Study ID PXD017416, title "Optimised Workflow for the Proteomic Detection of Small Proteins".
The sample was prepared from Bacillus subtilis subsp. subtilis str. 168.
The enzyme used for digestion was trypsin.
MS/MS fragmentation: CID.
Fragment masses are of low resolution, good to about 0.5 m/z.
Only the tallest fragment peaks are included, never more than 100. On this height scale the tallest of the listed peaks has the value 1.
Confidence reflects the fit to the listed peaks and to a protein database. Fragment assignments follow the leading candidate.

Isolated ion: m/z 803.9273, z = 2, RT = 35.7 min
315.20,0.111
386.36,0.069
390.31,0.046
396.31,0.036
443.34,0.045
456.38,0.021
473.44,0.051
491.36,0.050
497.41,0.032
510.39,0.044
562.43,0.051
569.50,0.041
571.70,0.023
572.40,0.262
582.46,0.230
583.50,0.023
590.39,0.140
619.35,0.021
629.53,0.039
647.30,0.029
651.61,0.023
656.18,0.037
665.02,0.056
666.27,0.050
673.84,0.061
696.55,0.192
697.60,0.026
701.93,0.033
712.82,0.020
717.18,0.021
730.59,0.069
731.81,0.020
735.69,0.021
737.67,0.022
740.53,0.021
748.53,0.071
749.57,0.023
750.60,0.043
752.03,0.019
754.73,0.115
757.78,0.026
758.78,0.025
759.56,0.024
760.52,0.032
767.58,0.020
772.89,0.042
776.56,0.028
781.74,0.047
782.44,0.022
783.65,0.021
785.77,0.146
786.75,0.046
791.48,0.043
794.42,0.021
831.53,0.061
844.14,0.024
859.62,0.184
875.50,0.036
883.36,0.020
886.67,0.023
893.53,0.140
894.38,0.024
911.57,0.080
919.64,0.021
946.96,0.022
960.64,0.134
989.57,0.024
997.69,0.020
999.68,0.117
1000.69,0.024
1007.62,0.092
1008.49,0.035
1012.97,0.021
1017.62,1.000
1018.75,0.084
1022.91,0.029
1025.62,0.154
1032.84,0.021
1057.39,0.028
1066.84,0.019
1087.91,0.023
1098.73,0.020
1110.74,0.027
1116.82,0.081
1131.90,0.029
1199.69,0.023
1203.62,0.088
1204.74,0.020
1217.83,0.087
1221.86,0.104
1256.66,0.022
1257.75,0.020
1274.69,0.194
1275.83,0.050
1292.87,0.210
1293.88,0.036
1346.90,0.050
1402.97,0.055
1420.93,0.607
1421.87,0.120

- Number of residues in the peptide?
  Residues: 15.

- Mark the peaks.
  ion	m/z
y3	315.20
y4	386.36
y6	582.46
y7	696.55
y8	859.62
y9	960.64
y10	1017.62
y11	1116.82
y12	1217.83
y13	1346.90
b3	390.31
b4	491.36
b5	590.39
b7	748.53
b8	911.57
b9	1025.62
b11	1221.86
b12	1292.87
b13	1420.93
y10-H2O	999.68
y11-H2O	1098.73
y12-H2O	1199.69
b4-H2O	473.44
b5-H2O	572.40
b6-H2O	629.53
b8-H2O	893.53
b9-H2O	1007.62
b12-H2O	1274.69
b13-H2O	1402.97
a5	562.43
y6 isotope	583.50
y7 isotope	697.60
b7 isotope	749.57
b8-H2O isotope	894.38
b9-H2O isotope	1008.49
y10 isotope	1018.75
b12 isotope	1293.88
b13 isotope	1421.87

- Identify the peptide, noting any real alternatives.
  FIETVGTYNPVAKPA, 99%

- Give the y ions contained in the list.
  y3, y4, y6, y7, y8, y9, y10, y11, y12 and y13.

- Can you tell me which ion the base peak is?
  The peak at m/z 1017.62 is assigned to y10, which represents the last 10 residues (GTYNPVAKPA), charge 1+.

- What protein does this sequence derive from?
  Small ribosomal subunit protein bS16 (rpsP, P21474), residues 33 to 47.

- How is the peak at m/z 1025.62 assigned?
  m/z 1025.62 is labelled b9, which refers to the first 9 residues (FIETVGTYN), charge 1+.